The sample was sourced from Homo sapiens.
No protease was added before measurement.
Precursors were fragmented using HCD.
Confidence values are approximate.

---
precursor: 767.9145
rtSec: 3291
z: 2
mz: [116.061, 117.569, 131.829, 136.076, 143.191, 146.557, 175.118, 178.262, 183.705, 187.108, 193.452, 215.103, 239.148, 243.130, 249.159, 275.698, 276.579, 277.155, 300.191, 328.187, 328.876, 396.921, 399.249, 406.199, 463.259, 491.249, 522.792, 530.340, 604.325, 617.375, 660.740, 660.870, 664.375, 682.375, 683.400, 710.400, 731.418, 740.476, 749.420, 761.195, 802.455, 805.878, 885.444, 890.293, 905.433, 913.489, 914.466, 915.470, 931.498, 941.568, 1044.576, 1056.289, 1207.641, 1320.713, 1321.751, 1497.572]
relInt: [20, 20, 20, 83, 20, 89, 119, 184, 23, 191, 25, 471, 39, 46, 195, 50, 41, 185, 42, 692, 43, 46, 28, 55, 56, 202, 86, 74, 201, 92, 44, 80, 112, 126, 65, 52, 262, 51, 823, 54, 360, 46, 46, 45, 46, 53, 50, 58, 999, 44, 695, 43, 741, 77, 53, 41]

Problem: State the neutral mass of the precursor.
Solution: Using (m/z − 1.00728) × 2, the mass is 1533.814 Da.

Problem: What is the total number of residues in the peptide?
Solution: A total of 14 residues.

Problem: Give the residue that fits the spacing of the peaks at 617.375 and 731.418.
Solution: Difference 114.043, in line with asparagine (N) (residue mass 114.043).

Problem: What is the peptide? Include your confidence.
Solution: DVIYIEANSGAVKR (99%)

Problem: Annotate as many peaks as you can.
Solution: 931.498 = y9; 1207.641 = y11; 1044.576 = y10; 328.187 = b3; 215.103 = b2; 802.455 = y8; 731.418 = y7; 491.249 = b4; 604.325 = b5; 249.159 = internal-IY-CO; 187.108 = a2; 277.155 = internal-IY; 175.118 = y1; 617.375 = y6; 522.792 = y10²⁺; 136.076 = immonium Y; 660.870 = y12²⁺; 1320.713 = y12; 530.340 = y5; 915.470 = y9-NH3 M+1; 406.199 = internal-YIE; 913.489 = y9-H2O; 710.400 = y13²⁺; 914.466 = y9-NH3; 300.191 = a3

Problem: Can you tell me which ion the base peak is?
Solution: The peak at m/z 931.498 comes from y9, that is, the last 9 residues (EANSGAVKR), charge 1+.